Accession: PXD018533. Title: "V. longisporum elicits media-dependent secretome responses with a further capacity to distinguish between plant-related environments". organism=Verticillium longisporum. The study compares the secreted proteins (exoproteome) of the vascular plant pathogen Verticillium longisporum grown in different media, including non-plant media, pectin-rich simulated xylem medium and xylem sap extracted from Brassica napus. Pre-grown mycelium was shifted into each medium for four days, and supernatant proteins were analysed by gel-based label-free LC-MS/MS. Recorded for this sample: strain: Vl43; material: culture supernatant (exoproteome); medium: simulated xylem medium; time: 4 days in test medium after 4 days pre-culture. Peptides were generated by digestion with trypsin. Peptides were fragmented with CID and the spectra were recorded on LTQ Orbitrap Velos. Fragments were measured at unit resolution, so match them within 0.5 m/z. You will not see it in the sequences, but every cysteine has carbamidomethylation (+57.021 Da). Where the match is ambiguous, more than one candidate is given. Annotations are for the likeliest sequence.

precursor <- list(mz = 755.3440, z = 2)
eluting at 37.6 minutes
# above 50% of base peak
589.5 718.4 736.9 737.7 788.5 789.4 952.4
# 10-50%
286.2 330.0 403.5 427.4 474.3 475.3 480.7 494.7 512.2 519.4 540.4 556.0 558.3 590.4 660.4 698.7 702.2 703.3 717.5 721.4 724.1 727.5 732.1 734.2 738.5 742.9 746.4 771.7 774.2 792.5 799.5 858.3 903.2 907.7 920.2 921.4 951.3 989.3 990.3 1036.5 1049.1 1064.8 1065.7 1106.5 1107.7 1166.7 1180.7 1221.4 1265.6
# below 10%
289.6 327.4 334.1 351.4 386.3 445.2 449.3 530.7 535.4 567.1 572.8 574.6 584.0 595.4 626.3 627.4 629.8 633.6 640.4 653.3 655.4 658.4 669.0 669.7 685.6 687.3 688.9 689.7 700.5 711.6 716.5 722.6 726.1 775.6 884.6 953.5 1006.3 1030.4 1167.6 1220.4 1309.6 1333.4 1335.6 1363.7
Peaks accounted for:
y(3) +NNR 403.5
y(4) +A 474.3
y(5) +D 589.5
y(6) +Q[Deamidated] 718.4
y(7) +A 789.4
y(8) +Y 952.4
y(10) +DL 1180.7
y(11) +Q[Deamidated] 1309.6
y(11)++ 655.4
b(4) 445.2
b(5) +L 558.3
b(6) +Y 721.4
b(7) +A 792.5
b(8) +Q[Deamidated] 921.4
b(9) +D 1036.5
b(10) +A 1107.7
b(12) +NN 1335.6
y(6)-H2O 700.5
b(4)-H2O 427.4
b(5)-H2O 540.4
y(3)-NH3 or y(7)-H2O++ 386.3
prec-H2O++ 746.4
y(4) M+1 475.3
y(8) M+1 953.5
Interpretation: SLQ[Deamidated]DLYAQ[Deamidated]DANNR 95%
Modified residues: deamidation on Q3 and deamidation on Q8 | Molecular formula: C62H96N18O26 | Precursor error: -0.6 ppm | Neutral mass: 1508.673 Da